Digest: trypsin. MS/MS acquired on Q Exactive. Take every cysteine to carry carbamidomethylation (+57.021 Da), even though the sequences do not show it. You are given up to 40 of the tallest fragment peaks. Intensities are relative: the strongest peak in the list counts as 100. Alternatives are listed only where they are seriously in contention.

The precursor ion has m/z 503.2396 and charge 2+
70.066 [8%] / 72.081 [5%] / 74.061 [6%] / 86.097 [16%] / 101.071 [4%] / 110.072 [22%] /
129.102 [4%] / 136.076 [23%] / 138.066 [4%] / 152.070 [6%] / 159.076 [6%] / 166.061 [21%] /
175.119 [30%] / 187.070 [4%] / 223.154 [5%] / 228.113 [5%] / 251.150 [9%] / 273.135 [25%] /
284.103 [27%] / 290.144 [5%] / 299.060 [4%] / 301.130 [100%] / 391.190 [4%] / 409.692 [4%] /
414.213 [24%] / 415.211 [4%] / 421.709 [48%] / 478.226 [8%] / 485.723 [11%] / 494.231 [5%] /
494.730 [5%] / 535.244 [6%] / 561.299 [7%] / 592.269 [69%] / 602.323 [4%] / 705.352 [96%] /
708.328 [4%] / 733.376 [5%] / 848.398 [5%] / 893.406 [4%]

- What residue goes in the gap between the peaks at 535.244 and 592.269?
  Peak-to-peak difference 57.025; matches glycine (G), residue mass 57.021.

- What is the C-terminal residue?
  Arginine, symbol R.

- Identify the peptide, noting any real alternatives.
  YHLGASSDR [0.99]

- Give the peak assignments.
  imm. L/I (86.097), imm. H (110.072), imm. Y (136.076), internal-AS (159.076), y1 (175.119), internal-HL-CO (223.154), internal-HL (251.150), a2 (273.135), y2 (290.144), b2 (301.130), b3 (414.213), y8++ (421.709), p-H2O++ (494.231), p-NH3++ (494.730), y5 (535.244), y6 (592.269), y7 (705.352)